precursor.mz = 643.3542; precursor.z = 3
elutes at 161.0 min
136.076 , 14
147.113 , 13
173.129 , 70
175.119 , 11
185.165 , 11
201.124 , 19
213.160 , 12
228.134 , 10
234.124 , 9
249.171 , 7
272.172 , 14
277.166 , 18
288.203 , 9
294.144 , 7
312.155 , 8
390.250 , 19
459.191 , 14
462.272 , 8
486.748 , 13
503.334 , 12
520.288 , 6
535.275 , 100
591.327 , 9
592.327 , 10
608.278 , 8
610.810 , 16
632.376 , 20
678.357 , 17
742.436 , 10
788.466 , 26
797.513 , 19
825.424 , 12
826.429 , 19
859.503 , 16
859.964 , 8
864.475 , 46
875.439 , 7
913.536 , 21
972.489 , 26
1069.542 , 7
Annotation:
- 147.113: y1 +K
- 462.272: y4 +PFA
- 875.439: y8
- 972.489: y9 +P
- 486.748: y9++
- 1069.542: y10 +P
- 535.275: y10++
- 277.166: b2 +(+26)-LH
- 390.250: b3 +I
- 503.334: b4 +I
- 632.376: b5 +E
- 788.466: b7 +VG
- 859.503: b8 +A
- 201.124: y2-NH3
- 249.171: a2
- 228.134: int(VGA)
- 608.278: int(PPNGNQ)
Possible sequences:
- (+26)-LHIIEVGAPPNGNQPFAK | high, 85%
- something else | very low, 15%
Precursor mass error: +4.8 ppm
Explained intensity: 47%
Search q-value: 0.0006
Species: Drosophila melanogaster
Measured neutral mass: 1927.041 Da

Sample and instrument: Material from Drosophila melanogaster was analysed. Sample details: strain: S2R+; material: cells; genotype: control knockdown (lacZ dsRNA). enzyme=trypsin. Data were collected with HCD fragmentation on Q Exactive Plus.